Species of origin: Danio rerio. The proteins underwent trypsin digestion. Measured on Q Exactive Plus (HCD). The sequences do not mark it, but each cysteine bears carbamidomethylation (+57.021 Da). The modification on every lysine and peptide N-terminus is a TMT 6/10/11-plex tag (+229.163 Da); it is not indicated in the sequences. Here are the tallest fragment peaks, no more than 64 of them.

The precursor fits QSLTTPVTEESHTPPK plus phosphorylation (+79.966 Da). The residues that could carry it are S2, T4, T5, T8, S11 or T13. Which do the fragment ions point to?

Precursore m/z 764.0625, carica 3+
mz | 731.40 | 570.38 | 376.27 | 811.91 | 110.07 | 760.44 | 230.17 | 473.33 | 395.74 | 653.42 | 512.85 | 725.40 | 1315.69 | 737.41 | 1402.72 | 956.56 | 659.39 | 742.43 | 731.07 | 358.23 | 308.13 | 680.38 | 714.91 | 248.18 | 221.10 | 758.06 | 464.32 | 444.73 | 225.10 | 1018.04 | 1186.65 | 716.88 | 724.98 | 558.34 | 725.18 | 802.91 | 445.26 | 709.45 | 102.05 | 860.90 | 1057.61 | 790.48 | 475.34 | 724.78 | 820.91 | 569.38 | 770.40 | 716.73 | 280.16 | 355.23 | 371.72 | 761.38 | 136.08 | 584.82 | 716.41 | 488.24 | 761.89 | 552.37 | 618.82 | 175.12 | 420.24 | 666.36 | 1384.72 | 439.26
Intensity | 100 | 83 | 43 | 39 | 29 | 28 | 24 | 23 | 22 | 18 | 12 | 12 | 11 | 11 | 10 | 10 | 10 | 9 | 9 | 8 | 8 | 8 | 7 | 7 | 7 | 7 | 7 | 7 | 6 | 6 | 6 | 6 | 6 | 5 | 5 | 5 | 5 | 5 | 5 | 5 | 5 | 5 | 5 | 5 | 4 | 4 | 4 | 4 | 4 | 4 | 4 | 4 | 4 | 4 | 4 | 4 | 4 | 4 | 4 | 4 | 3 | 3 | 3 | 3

The modification is assigned to T13: QSLTTPVTEESHT[Phospho]PPK. Placement on T13 fits y5++ at 444.73, b12++ at 770.40 and b11+ at 1402.72; placement on S11 does not. The site that agrees with y5++ at 444.73, b10+ at 1315.69 and b11+ at 1402.72 is T13 and not T8. Supporting ion data: b5+ at 760.44, b10+ at 1315.69 and b11+ at 1402.72. Fit: T13, not T5.

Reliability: 99%
Peaks accounted for: precursor-H3PO4+++ 731.40 | y3+ 570.38 | y1+ 376.27 | b13-H3PO4++ 811.91 | Imm-H 110.07 | b5+ 760.44 | whole tag 230.17 | y2+ 473.33 | y5-H3PO4++ 395.74 | y4-H3PO4+ 653.42 | b10+ 1315.69 | b11+ 1402.72 | b7+ 956.56 | b4+ 659.39 | b5-H2O+ 742.43 | b1+ 358.23 | precursor-H2O+++ 758.06 | y5++ 444.73 | internal SH 225.10 | b9+ 1186.65 | y11-H3PO4++ 716.88 | b3+ 558.34 | b2+ 445.26 | Imm-E 102.05 | b13++ 860.90 | b8+ 1057.61 | y5-H3PO4+ 790.48 | b12++ 770.40 | y6++ 488.24 | y3-H2O+ 552.37 | y9-H3PO4++ 618.82 | b11-H2O+ 1384.72 | y6-H3PO4++ 439.26